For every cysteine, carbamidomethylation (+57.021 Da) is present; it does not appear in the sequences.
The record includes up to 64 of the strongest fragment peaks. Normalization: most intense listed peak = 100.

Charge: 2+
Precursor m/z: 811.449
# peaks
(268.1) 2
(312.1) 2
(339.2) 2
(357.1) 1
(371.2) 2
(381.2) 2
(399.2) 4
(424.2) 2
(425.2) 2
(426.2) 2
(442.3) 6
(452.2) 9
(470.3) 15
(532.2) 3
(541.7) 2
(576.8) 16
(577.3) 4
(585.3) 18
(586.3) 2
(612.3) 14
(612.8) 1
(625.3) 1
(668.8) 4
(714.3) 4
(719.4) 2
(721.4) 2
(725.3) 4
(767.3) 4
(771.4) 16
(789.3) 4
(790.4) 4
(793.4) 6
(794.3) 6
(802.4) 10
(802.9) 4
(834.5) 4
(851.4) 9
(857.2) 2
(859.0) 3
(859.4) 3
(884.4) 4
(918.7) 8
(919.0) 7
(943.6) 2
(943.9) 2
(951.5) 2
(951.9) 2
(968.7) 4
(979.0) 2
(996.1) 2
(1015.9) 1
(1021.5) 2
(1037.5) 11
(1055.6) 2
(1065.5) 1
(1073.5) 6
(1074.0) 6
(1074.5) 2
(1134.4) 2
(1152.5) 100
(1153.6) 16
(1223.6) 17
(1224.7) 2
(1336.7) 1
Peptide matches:
- ATLLAPGNIGEPALER	confident
Modified residues: none
Chemical formula: C71H120N20O23
Monoisotopic mass: 1620.8835 Da
Intensity explained: 71%
Cleavages seen: 9 of 15
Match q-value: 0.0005
Protein match: Metalloprotease TldD (tldD, A0A1E7YRI2)
Location: 11-26
Taxon: Acidithiobacillus caldus
Precursor neutral mass: 1620.883 Da
Order not fixed by the main ion series: A1-T2, G7-N8, P12-R16
Peak annotations: 268.1 (b3-H2O) | 371.2 (a4) | 381.2 (b4-H2O) | 442.3 (a5) | 452.2 (b5-H2O) | 470.3 (b5) | 576.8 (y11(2+)) | 585.3 (y5) | 586.3 (y5 isotope) | 612.3 (y12(2+)) | 668.8 (y13(2+)) | 714.3 (y6) | 725.3 (y14(2+)) | 771.4 (y7) | 802.4 (precursor-H2O(2+)) | 834.5 (b9-NH3) | 851.4 (b9) | 884.4 (y8) | 1037.5 (b11) | 1055.6 (y10) | 1152.5 (y11) | 1153.6 (y11 isotope) | 1223.6 (y12) | 1224.7 (y12 isotope)

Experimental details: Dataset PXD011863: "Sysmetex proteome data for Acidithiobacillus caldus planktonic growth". This one is from Acidithiobacillus caldus. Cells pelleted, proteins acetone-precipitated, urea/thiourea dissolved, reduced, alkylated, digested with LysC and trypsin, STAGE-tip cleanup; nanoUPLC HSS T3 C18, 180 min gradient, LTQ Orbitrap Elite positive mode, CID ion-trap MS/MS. Sample conditions: material: planktonic cells. The protease used was trypsin. The data come from LTQ Orbitrap Elite. Fragment masses are of low resolution, good to about 0.5 m/z.